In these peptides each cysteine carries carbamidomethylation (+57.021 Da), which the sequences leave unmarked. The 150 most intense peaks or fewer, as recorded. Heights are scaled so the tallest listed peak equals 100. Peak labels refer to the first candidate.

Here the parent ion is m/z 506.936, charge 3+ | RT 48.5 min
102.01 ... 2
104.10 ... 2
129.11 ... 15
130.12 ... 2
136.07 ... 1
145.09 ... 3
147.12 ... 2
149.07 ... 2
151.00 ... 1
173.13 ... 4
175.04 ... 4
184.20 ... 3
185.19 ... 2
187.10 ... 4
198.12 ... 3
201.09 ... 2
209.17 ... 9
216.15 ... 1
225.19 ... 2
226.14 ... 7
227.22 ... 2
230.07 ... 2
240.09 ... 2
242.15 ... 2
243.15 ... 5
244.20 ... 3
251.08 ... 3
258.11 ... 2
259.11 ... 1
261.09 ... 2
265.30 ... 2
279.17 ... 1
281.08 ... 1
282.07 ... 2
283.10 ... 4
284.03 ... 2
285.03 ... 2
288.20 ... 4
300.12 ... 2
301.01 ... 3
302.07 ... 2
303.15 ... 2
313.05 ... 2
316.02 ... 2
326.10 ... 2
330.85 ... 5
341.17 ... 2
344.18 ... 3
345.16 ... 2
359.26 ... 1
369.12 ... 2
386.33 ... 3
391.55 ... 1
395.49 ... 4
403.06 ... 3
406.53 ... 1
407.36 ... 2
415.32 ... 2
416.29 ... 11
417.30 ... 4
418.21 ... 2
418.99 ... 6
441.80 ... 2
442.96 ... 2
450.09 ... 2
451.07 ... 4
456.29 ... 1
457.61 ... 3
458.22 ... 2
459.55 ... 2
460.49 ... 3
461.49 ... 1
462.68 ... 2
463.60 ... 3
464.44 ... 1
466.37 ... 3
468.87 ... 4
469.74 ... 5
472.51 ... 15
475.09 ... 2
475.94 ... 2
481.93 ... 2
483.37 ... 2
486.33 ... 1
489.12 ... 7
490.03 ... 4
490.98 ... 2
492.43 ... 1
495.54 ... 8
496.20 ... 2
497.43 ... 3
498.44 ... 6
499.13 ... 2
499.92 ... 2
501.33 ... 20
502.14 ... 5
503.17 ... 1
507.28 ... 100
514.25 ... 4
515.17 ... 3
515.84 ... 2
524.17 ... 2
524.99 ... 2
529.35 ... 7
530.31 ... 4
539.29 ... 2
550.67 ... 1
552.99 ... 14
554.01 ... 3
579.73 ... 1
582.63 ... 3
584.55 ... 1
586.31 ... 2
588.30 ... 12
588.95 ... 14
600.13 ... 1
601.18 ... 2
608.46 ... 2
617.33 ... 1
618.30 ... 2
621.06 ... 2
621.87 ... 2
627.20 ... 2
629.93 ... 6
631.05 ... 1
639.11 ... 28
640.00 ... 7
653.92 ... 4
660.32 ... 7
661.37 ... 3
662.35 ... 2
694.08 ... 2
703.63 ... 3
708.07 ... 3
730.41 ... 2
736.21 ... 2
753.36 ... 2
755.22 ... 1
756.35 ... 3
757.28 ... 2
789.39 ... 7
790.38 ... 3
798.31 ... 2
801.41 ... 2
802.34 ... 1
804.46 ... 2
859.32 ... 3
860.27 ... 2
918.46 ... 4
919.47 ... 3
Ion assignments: 175.04 y1, 288.20 y2, 416.29 y3, 529.35 y4, 660.32 y5, 330.85 y5^2, 789.39 y6, 395.49 y6^2, 918.46 y7, 552.99 y9^2, 588.30 y10^2, 639.11 y11^2, 243.15 b2, 344.18 b3, 730.41 b7, 859.32 b8, 226.14 b2-NH3, 104.10 immonium M, 417.30 y3+i, 530.31 y4+i, 661.37 y5+i, 790.38 y6+i, 860.27 b8+i, 919.47 y7+i
Leading candidate: NKTAGEEEMIKIR
Conf.: 99%
Modifications: none | Theoretical neutral mass: 1517.7872 Da | Backbone bonds with an ion: 10 of 12 | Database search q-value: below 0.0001 | Protein match: Protein FRG1 (Frg1, P97376) | Organism: Mus musculus | Precursor neutral mass: 1517.786 Da

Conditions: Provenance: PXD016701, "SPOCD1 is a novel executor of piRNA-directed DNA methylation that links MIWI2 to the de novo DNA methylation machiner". In terms of species, the sample is from Mus musculus. The sample: material: foetal testis; time: embryonic day 16.5; genotype: wild type; treatment: benzonase; extract: anti-HA immunoprecipitation. Enzymatic digestion was performed using trypsin. MS instrument: Orbitrap Fusion Lumos | fragmentation: HCD. MS2 resolution: low (0.5 m/z tolerance).